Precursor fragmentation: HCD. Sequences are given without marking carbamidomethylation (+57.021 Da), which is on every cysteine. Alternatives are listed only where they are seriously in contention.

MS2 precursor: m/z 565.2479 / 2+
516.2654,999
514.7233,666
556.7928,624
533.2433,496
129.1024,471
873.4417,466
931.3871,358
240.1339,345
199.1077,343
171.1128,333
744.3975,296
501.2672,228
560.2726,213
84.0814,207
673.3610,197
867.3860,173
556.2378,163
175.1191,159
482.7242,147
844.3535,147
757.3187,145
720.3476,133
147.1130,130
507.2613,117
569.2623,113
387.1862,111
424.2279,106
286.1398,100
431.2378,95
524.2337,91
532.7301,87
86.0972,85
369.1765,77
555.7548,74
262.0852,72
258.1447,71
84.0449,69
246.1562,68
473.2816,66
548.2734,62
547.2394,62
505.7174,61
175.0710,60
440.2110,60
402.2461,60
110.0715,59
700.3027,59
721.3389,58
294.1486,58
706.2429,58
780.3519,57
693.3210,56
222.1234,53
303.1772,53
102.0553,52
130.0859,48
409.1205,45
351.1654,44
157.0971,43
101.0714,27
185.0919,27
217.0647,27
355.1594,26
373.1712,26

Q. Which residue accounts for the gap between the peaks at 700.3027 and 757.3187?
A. That is a gap of 57.0160, so it matches glycine (G) (residue mass 57.0215).

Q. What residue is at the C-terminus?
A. K, lysine.

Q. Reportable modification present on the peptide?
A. Yes, specifically oxidation on M10.

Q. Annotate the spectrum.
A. 147.1130: y_1, 294.1486: y_2, 569.2623: y_5, 700.3027: y_6, 757.3187: y_7, 844.3535: y_8, 931.3871: y_9, 514.7233: y_10^2, 199.1077: b_2, 286.1398: b_3, 373.1712: b_4, 129.1024: y_1-18, 130.0859: y_1-17, 693.3210: y_7-64, 780.3519: y_8-64, 867.3860: y_9-64, 482.7242: y_10-64^2, 505.7174: y_10-18^2, 355.1594: b_4-18, 171.1128: a_2, 258.1447: a_3, 556.2378: parent-18^2, 84.0814: immonium K-17

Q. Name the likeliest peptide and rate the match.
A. TPSSGMSSTM(+15.99)K
Posterior probability: 0.99